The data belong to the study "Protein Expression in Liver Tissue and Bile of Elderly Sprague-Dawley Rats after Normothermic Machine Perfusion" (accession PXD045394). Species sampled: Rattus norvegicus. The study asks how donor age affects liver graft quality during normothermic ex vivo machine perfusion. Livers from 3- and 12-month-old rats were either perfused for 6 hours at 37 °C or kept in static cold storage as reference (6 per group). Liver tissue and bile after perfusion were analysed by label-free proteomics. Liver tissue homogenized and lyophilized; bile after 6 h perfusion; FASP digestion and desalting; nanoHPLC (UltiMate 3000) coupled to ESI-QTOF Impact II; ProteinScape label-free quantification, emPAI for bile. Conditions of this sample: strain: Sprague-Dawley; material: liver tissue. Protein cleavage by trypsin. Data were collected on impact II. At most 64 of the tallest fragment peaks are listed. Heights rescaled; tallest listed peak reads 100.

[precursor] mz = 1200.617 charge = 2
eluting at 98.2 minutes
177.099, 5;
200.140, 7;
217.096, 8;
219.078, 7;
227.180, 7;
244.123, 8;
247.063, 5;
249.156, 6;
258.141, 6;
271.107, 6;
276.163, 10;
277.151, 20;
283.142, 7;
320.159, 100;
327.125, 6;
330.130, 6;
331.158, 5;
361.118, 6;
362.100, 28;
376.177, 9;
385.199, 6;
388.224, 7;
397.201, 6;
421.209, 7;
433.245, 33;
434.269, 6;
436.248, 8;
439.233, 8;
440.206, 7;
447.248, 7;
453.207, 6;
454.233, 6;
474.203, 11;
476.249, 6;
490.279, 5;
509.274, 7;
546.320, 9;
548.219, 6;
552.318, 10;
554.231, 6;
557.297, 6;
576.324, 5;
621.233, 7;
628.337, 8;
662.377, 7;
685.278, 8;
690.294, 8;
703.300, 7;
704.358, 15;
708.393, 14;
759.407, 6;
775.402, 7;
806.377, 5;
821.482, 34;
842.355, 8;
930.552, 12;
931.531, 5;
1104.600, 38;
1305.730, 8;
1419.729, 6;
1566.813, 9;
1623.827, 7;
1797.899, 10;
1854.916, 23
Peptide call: GVYIIGSSGFDSIPADLGVLYTR - 99%
Formula: C110H170N26O34
Intensity explained: 51%
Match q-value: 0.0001
Organism: Rattus norvegicus
Ions assigned:
276.163 → y2
439.233 → y3
552.318 → y4
708.393 → y6
821.482 → y7
1104.600 → y10
1419.729 → y13
1566.813 → y14
1623.827 → y15
1797.899 → y17
1854.916 → y18
320.159 → b3
433.245 → b4
546.320 → b5
775.402 → y14-NH3^2
759.407 → b8-H2O
249.156 → internal YI-CO
277.151 → internal YI